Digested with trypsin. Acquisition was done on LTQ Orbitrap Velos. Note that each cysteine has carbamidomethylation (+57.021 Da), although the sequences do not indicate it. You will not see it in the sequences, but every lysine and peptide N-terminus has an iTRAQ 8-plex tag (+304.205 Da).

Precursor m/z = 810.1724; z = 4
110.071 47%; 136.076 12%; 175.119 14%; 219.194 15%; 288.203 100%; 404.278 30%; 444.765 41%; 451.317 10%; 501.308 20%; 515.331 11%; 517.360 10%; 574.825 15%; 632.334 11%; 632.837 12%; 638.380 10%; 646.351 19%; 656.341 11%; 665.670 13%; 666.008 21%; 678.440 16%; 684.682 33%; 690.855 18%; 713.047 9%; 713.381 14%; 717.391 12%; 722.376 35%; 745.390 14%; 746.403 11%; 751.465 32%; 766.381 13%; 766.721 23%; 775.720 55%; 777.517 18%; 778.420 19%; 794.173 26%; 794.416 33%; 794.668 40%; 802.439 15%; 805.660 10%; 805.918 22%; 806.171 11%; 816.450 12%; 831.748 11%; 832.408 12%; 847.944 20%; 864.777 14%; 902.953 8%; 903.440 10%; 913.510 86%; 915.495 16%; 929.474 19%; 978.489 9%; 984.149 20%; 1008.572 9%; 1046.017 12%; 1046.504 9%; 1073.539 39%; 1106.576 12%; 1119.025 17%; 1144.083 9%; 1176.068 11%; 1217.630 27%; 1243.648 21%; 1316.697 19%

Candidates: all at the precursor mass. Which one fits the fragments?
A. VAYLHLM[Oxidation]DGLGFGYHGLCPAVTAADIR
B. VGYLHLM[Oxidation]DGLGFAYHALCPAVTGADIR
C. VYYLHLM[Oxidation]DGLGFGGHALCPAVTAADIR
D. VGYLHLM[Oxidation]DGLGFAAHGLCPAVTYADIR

Option A. For the b and y ions, the match counts are 26 for A, 11 for B, 13 for C and 5 for D.

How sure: confident
Ions assigned: 288.203 y2 | 913.510 y9 | 775.720 b18 3+ | 110.071 immonium H | 444.765 b5 2+ | 1073.539 y10 | 722.376 b17 3+ | 684.682 b16 3+ | 751.465 b4 | 404.278 b1 | 805.918 prec-H2O 4+ isotope | 666.008 b15 3+ isotope | 1243.648 y12 | 984.149 b25 3+ | 501.308 b6 2+ | 847.944 b13 2+ | 646.351 y6 | 929.474 b14 2+ | 690.855 y13 2+ | 1119.025 y21 2+ | 574.825 b7 2+ | 175.119 y1 | 864.777 b21 3+ | 665.670 b15 3+ | 136.076 immonium Y | 816.450 y8 | 717.391 b10 2+ | 632.837 b8 2+ isotope | 831.748 b20 3+ | 632.334 b8 2+ | 806.171 prec-H2O 4+ 2nd isotope | 638.380 b3 | 805.660 prec-H2O 4+